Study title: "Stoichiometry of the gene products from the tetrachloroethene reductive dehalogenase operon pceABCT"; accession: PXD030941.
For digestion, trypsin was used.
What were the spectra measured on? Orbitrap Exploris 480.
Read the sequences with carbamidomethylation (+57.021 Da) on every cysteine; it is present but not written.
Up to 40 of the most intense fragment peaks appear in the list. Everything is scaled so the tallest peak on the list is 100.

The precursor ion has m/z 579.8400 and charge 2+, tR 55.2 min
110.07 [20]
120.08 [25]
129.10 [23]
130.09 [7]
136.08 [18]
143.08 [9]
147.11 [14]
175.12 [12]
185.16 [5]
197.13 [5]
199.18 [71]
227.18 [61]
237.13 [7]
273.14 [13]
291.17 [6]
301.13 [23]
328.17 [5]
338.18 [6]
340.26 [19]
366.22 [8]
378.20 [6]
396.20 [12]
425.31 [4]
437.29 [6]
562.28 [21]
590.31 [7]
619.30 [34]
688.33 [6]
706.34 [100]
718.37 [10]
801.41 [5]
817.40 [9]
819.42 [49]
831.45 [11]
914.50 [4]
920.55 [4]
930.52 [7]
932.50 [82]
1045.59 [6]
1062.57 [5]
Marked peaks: {"147.11": "y1 +K", "291.17": "y3 +SG", "378.20": "y4 +S", "562.28": "y6 +PS", "619.30": "y7 +G", "706.34": "y8 +S", "819.42": "y9 +I", "932.50": "y10 +L", "1045.59": "y11 +I", "227.18": "b2 +II", "340.26": "b3 +L", "129.10": "y1-H2O", "130.09": "y1-NH3", "273.14": "y6-NH3^2", "688.33": "y8-H2O", "801.41": "y9-H2O", "914.50": "y10-H2O", "199.18": "a2"}
Candidates:
* IILISGPSSSGK [high]
Mods: none | Formula: C51H91N13O17 | Calculated monoisotopic mass: 1157.6656 Da | Mass error: -0.1 ppm | Share of listed intensity explained: 71% | Residues whose order the peaks leave open: P7-S8, S10-G11